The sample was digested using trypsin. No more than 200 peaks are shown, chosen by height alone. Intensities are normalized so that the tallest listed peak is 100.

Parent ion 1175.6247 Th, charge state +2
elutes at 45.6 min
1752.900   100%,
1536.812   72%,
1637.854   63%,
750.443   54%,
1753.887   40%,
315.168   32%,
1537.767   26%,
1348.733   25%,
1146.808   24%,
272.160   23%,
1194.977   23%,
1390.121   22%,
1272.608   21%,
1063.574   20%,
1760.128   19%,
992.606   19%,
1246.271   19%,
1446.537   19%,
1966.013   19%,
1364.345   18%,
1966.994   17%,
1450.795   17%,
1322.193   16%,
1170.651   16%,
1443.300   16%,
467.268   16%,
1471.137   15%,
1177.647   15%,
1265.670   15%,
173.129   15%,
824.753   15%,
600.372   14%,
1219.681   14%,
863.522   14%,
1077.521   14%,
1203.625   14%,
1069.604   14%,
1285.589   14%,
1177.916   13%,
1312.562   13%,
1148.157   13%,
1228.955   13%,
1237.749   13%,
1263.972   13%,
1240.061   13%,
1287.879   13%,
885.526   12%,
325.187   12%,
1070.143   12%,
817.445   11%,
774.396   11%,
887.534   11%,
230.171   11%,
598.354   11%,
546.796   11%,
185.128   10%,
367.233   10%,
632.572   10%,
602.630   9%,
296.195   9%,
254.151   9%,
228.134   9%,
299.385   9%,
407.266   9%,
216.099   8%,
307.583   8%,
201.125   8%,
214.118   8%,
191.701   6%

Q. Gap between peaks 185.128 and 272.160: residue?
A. The residue mass of serine (S) is 87.032, which matches the gap of 87.032.

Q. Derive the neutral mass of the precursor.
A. 2349.235 Da, obtained as 2 × (m/z − 1.00728).

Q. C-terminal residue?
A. Lysine [K].

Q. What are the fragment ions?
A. b2 = 185.128, b3-H2O = 254.151, b3 = 272.160, internal SLN = 315.168, b4-H2O = 367.233, y3 = 407.266, b6 = 598.354, y6 = 750.443, y7 = 863.522, y10 = 1219.681, y11 = 1348.733, y13 = 1536.812, y14 = 1637.854, y15 = 1752.900, y17 = 1966.013

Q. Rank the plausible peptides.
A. AISLNVDTSTEDLQITLEFLK [high, 99%]

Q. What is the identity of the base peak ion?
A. The signal at m/z 1752.900 corresponds to y15, namely the last 15 residues (DTSTEDLQITLEFLK), charge 1+.

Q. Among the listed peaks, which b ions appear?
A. b2, b3 and b6.

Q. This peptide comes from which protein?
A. Non-peptidase homolog YmxG (ymxG, O25371, Helicobacter pylori), residues 92 to 112.